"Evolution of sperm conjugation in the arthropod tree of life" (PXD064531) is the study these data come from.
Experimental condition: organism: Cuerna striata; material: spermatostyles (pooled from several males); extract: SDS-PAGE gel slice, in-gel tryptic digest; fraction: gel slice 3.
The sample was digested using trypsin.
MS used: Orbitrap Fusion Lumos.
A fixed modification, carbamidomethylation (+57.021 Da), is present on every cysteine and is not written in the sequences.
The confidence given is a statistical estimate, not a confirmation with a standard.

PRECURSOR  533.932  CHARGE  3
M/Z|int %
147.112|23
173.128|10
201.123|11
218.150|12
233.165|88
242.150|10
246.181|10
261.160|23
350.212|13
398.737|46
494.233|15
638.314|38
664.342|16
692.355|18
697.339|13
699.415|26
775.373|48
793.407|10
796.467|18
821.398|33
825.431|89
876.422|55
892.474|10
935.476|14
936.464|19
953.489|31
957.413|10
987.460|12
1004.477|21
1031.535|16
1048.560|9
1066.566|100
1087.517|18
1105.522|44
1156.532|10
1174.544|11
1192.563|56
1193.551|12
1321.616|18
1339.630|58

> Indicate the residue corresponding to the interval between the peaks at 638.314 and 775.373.
A difference of 137.059 is observed; it matches histidine (H), residue mass 137.059.

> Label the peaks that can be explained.
y1 +K (147.112), y2 +A (218.150), y6 (638.314), y7 +H (775.373), y8 +T (876.422), y9 +Q (1004.477), y10 +T (1105.522), y11 +S (1192.563), y12 +F (1339.630), b2 +FL (261.160), y2-NH3 (201.123), y9-NH3 (987.460), y9-NH3^2 (494.233), y10-H2O (1087.517), y11-H2O (1174.544), y12-H2O (1321.616), a2 (233.165)

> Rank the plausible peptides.
FLFSTQTHGESFAK - high

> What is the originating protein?
MTOR-associated protein MEAK7 (g.12398, A0A1B6FQ88, Cuerna arida), residues 246 to 259.

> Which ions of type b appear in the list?
b2.

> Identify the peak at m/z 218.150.
That's y2 at m/z 218.150, in other words the last 2 residues (AK), charge 1+.